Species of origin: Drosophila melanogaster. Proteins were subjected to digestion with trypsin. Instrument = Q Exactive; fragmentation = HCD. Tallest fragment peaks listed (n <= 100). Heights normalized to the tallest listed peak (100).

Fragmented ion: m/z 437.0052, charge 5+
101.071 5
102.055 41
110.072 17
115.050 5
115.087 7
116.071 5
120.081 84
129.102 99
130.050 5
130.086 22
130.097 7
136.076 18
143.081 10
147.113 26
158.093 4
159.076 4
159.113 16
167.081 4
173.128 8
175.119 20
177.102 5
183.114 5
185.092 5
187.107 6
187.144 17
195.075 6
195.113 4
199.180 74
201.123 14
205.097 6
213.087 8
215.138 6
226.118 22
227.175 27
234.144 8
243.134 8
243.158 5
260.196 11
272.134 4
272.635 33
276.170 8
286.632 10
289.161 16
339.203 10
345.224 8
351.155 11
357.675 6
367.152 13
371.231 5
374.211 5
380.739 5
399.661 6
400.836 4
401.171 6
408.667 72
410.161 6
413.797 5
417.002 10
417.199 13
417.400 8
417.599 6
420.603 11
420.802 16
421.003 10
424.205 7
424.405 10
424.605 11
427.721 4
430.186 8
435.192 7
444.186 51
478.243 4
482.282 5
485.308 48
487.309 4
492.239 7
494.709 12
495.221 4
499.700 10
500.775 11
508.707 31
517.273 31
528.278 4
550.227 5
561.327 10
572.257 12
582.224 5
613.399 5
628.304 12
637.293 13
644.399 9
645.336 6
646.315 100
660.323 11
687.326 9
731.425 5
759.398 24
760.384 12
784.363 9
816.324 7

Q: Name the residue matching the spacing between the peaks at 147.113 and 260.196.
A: A residue mass of 113.084, that of leucine or isoleucine (L/I), matches the observed gap of 113.083.

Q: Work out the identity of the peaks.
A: y1 147.113, y2 260.196, y4 485.308, y4^2 243.158, y5 613.399, y6^2 380.739, b4 572.257, b4^2 286.632, b5^2 351.155, b6 816.324, b6^2 408.667, b7^2 444.186, b8^2 508.707, b9^2 582.224, y1-18 129.102, y1-17 130.086, y3-17 371.231, y8-18^2 500.775, b6-18^2 399.661, b8-18^2 499.700, precursor-64^5 424.205, int. PQI 339.203, immonium Q 101.071, immonium E 102.055, immonium H 110.072, immonium F 120.081, immonium Y 136.076, precursor-64^5+i 424.405, precursor-64^5+2i 424.605

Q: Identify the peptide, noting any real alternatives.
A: YRDHEDAEM[+15.9949]EEFKPQIK
Chance of being right: 0.99

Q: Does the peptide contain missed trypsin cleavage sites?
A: 1 left uncut: after R2.

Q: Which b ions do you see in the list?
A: b4, b5, b6, b7, b8 and b9.